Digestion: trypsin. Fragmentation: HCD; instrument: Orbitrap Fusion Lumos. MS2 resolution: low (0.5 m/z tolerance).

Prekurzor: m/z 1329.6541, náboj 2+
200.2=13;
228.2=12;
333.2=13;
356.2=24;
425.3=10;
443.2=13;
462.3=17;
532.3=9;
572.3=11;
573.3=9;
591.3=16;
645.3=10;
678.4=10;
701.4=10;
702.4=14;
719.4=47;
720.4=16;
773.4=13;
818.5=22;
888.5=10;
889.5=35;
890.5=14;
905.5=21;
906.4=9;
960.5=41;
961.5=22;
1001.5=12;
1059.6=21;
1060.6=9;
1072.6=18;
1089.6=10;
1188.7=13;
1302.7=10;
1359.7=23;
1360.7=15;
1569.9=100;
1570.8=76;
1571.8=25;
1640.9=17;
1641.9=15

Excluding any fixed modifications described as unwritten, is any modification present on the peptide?
No, none.

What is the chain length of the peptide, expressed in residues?
The peptide has 25 residues.

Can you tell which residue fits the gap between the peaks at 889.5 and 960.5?
Difference 71.0, in line with alanine (A) (residue mass 71.0).

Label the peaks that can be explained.
mz,ion
333.2,y3
462.3,y4
591.3,y5
818.5,y7
889.5,y8
960.5,y9
1059.6,y10
1188.7,y11
1302.7,y12
1359.7,y13
1569.9,y15
1640.9,y16
228.2,b2
356.2,b3
443.2,b4
905.5,b8
1089.6,b10
425.3,b4-18
572.3,b5-18
773.4,b7-17
888.5,b8-17
1001.5,b9-17
1072.6,b10-17
200.2,a2
701.4,b6-18 or y6-18
702.4,b6-17 or y6-17
719.4,y6 or b6
890.5,y8 iso1
906.4,b8 iso1
961.5,y9 iso1
1060.6,y10 iso1
1360.7,y13 iso1
1570.8,y15 iso1
1641.9,y16 iso1

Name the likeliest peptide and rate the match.
NLQSFEADLAPLGNEVAAVQEEASR, probability 0.99